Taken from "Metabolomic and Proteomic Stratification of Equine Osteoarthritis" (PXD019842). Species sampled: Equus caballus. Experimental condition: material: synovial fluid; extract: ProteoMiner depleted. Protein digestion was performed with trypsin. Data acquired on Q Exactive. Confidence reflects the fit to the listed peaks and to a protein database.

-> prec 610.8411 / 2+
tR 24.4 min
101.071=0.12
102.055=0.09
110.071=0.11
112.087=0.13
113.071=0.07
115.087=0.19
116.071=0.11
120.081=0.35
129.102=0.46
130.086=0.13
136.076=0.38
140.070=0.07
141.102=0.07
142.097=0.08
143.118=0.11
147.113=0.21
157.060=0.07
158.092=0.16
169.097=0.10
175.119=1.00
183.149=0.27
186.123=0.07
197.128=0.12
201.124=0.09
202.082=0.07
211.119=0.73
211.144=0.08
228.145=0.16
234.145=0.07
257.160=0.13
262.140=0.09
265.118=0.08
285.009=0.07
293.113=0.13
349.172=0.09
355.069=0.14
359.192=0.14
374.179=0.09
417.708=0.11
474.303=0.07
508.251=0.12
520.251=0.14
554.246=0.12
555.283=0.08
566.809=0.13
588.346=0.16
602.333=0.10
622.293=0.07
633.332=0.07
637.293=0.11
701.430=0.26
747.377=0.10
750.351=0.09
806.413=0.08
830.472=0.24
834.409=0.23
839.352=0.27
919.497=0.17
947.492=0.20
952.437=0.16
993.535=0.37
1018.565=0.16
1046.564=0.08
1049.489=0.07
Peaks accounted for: y1 +R at 175.119 | y4 +SLV at 474.303 | y5 +N at 588.346 | y6 +I at 701.430 | y7 +E at 830.472 | y8 +Y at 993.535 | b2 +AR at 228.145 | b4 +YE at 520.251 | b5 +I at 633.332 | b6 +N at 747.377 | b7 +S at 834.409 | b7^2+ at 417.708 | b8 +L at 947.492 | b9 +V at 1046.564 | y1-NH3 at 158.092 | y2-NH3 at 257.160 | y9-NH3^2+ at 566.809 | b2-NH3 at 211.119 | b3-NH3 at 374.179 | a7 at 806.413 | a8 at 919.497 | a9 at 1018.565 | precursor-NH3^2+ at 602.333 | internal SL at 201.124 | internal NS at 202.082 | internal YE-CO at 265.118 | internal YE at 293.113 | Imm-E at 102.055 | Imm-R-NH3 at 112.087 | Imm-Y at 136.076
Assignment: ARYEINSLVR
Estimated confidence: 0.99
Theoretical neutral mass: 1219.6673 Da | Matched intensity: 57% | Cleavages seen: 8 of 9 | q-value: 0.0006 | Protein: Aggrecan core protein (ACAN, F7C3C6) | Position in protein: 2599-2608 | Neutral mass: 1219.668 Da | Residues the ladder does not order: A1-R2